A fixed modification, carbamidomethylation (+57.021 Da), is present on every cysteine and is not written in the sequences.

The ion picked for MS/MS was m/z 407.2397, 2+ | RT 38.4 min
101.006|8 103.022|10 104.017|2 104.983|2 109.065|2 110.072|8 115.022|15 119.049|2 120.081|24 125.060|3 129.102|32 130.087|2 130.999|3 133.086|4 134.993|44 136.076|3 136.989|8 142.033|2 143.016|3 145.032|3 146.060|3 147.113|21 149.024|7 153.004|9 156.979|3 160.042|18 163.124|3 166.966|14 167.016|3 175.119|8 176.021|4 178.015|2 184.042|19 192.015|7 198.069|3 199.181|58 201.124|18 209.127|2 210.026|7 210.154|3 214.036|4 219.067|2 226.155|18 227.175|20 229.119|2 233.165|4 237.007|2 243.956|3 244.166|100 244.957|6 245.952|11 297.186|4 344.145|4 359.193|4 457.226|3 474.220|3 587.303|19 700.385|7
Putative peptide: LLIDDPK [secure, 99%]
Modified residues: none
Chemical formula: C37H64N8O12
Theoretical neutral mass: 812.4644 Da
Precursor error: +0.6 ppm
Share of listed intensity explained: 47%
Backbone bonds with an ion: 6 of 6
Protein match: Protein cordon-bleu (Cobl, Q5NBX1)
Measured neutral mass: 812.465 Da
Stretches of unproven order: none
Assignments: {"129.102": "y1-H2O", "130.087": "y1-NH3", "147.113": "y1", "199.181": "a2", "226.155": "y2-H2O", "227.175": "b2", "244.166": "y2", "344.145": "internal IDD", "359.193": "y3", "457.226": "internal LIDD", "474.220": "y4", "587.303": "y5", "700.385": "y6"}

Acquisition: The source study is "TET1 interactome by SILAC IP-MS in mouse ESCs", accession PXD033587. Sampled organism(s): Mus musculus. FLAG immunoprecipitation, SDS elution, SDS-PAGE with 5-7 gel slices per lane, trypsin digestion; nano reverse-phase C18 LC, LTQ-Orbitrap Velos with CID; SILAC light versus heavy (Lys6 or Lys8/Arg10) label swap. Recorded for this sample: material: embryonic stem cells; silac mix: Tet1 FLAG IP (light) vs empty vector IP (heavy). Proteins were proteolysed with trypsin. Acquired on LTQ Orbitrap Velos with HCD.